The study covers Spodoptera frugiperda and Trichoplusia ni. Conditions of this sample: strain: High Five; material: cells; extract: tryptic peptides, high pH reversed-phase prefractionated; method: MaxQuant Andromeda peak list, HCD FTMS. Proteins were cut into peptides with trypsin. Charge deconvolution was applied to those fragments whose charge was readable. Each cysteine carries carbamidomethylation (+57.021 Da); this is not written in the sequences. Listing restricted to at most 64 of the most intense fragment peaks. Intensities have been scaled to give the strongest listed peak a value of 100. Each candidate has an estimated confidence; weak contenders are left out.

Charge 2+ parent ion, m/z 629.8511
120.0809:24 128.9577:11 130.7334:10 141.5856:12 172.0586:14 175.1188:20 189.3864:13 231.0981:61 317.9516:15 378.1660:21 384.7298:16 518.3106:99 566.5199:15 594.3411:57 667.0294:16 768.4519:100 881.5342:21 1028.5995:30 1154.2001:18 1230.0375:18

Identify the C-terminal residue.
Arginine, i.e. R.

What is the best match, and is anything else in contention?
- TEFLHLPFVR (confidence 99%)

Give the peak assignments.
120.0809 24 imm F
128.9577 11 ?
130.7334 10 ?
141.5856 12 ?
172.0586 14 ?
175.1188 20 y(1)+
189.3864 13 ?
231.0981 61 b(2)+
317.9516 15 ?
378.1660 21 b(3)+
384.7298 16 y(6)++
518.3106 99 y(4)+
566.5199 15 ?
594.3411 57 ?
667.0294 16 ?
768.4519 100 y(6)+
881.5342 21 y(7)+
1028.5995 30 y(8)+
1154.2001 18 ?
1230.0375 18 ?

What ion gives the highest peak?
The m/z 768.4519 peak is y(6)+, meaning the last 6 residues (HLPFVR), charge 1+.

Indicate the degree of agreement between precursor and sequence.
Theory gives m/z 629.8508; the error is then +0.5 ppm.

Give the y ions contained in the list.
y1, y4, y6, y7 and y8.

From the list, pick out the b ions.
b2 and b3.